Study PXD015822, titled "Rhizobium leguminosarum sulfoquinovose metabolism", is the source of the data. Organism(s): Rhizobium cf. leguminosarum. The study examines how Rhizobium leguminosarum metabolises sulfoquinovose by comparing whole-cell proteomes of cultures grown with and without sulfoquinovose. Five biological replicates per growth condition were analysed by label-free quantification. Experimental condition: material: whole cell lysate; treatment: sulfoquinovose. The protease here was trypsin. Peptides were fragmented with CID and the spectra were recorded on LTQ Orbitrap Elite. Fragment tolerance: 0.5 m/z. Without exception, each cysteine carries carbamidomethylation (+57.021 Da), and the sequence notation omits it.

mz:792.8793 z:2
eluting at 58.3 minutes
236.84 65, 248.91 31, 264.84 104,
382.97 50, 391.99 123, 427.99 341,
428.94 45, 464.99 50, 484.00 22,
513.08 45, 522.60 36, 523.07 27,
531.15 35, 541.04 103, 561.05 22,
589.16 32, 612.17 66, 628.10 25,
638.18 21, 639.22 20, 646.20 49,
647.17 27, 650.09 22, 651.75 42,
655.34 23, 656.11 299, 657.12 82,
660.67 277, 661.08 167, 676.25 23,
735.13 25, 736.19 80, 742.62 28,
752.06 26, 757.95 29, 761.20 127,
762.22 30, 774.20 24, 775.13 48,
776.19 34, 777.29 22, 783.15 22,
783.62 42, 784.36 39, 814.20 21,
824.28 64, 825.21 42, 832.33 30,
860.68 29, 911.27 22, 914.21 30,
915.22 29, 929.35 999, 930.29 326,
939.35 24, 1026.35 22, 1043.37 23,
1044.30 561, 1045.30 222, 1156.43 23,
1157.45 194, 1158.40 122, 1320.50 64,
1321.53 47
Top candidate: TYYIDPAN(+0.98)GTEAIR, 0.65 / TYYLDPAN(+0.98)GTEAIR, 0.35
Neutral mass: 1583.744 Da
Peaks accounted for (best match):
236.84 65 "unassigned", 248.91 31 "unassigned", 264.84 104 "b2+",
382.97 50 "unassigned", 391.99 123 "unassigned", 427.99 341 "b3+",
428.94 45 "b3+ isotope", 464.99 50 "unassigned", 484.00 22 "unassigned",
513.08 45 "a4+", 522.60 36 "y10++", 523.07 27 "b4-H2O+",
531.15 35 "unassigned", 541.04 103 "b4+", 561.05 22 "unassigned",
589.16 32 "y5+", 612.17 66 "unassigned", 628.10 25 "unassigned",
638.18 21 "b5-H2O+", 639.22 20 "unassigned", 646.20 49 "y6+",
647.17 27 "y6+ isotope", 650.09 22 "unassigned", 651.75 42 "unassigned",
655.34 23 "unassigned", 656.11 299 "b5+", 657.12 82 "b5+ isotope",
660.67 277 "y12++", 661.08 167 "unassigned", 676.25 23 "unassigned",
735.13 25 "b6-H2O+", 736.19 80 "b6-NH3+", 742.62 28 "unassigned",
752.06 26 "unassigned", 757.95 29 "unassigned", 761.20 127 "y7+",
762.22 30 "y7+ isotope", 774.20 24 "unassigned", 775.13 48 "unassigned",
776.19 34 "unassigned", 777.29 22 "unassigned", 783.15 22 "unassigned",
783.62 42 "unassigned", 784.36 39 "unassigned", 814.20 21 "y8-H2O+",
824.28 64 "b7+", 825.21 42 "b7+ isotope", 832.33 30 "y8+",
860.68 29 "unassigned", 911.27 22 "unassigned", 914.21 30 "unassigned",
915.22 29 "unassigned", 929.35 999 "y9+", 930.29 326 "y9+ isotope",
939.35 24 "b8+", 1026.35 22 "y10-H2O+", 1043.37 23 "unassigned",
1044.30 561 "y10+", 1045.30 222 "y10+ isotope", 1156.43 23 "unassigned",
1157.45 194 "y11+", 1158.40 122 "y11+ isotope", 1320.50 64 "y12+",
1321.53 47 "y12+ isotope"